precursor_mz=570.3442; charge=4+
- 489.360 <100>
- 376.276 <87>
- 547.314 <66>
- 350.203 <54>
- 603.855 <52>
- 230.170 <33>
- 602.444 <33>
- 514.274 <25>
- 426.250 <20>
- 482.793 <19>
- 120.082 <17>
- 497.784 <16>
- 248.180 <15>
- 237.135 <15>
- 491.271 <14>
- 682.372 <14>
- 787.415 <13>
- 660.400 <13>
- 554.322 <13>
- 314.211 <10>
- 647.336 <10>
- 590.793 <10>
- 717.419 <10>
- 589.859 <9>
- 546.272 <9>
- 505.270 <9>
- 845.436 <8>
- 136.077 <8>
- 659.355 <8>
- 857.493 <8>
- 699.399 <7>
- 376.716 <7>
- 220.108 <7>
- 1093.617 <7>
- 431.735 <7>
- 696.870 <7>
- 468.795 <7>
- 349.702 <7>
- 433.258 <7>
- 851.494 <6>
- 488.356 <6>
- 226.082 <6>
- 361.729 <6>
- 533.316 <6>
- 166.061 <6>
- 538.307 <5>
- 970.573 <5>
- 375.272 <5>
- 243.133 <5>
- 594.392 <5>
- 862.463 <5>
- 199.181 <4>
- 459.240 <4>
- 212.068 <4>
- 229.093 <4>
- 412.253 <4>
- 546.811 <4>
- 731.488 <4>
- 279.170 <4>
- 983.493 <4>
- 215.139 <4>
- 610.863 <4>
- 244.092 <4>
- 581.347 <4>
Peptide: VHK(tmt)QELELLNNELLK(tmt)
Posterior probability: 99%
Modifications: a TMT 6/10/11-plex tag on K3 and a TMT 6/10/11-plex tag on K15
Formula: C97[13C]8H178N24[15N]2O29
Intensity explained: 56%
Bonds covered: 13 of 14
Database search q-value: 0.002
From protein: Angiopoietin-related protein 2 (ANGPTL2, Q9UKU9)
Position in protein: 84-98
Taxon: Homo sapiens
Residues the ladder does not order: V1-H2
Annotated peaks: internal EL-CO at 215.139, internal NE-H2O at 226.082, internal NN at 229.093, tag ion at 230.170, b2+ at 237.135, internal EL at 243.133, internal NE at 244.092, b4++ at 361.729, y1+ at 376.276, b5++ at 426.250, b6++ at 482.793, y2+ at 489.360, b7-H2O++ at 538.307, b7++ at 547.314, b3+ at 594.392, y3+ at 602.444, b8++ at 603.855, b9++ at 660.400, b10++ at 717.419, y4+ at 731.488, b5+ at 851.494, b7+ at 1093.617

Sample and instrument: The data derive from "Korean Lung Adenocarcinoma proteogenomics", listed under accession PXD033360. The sample was sourced from Homo sapiens. The sample: material: lung tissue; clinical group: never-smoker lung adenocarcinoma without EGFR or ALK alteration; extract: tryptic peptides, high-pH reversed-phase fraction, global proteome; fraction: 15. Cleavage enzyme: trypsin. The fragmentation method was HCD, and the measurements were made on Q Exactive.